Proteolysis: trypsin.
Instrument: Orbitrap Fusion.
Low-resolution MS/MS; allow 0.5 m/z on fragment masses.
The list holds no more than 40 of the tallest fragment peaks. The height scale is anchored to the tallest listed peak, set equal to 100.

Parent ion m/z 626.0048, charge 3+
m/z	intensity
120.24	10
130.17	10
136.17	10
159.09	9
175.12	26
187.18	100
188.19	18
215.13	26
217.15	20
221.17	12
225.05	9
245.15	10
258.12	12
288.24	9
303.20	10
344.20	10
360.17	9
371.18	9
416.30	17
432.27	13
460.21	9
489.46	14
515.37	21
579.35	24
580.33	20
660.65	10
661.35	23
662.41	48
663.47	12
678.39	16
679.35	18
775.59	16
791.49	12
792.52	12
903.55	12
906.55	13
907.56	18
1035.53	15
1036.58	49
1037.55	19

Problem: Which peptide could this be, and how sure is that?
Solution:
1. MLDAALGATEQLFVLQR: 0.99

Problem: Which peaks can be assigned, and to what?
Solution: 120.24 (immonium F); 175.12 (y1); 217.15 (a2); 245.15 (b2); 303.20 (y2); 360.17 (b3); 416.30 (y3); 515.37 (y4); 662.41 (y5); 663.47 (y5 isotope); 775.59 (y6); 903.55 (y7)

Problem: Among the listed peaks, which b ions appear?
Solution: b2 and b3.

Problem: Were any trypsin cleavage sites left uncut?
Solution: Count: 0.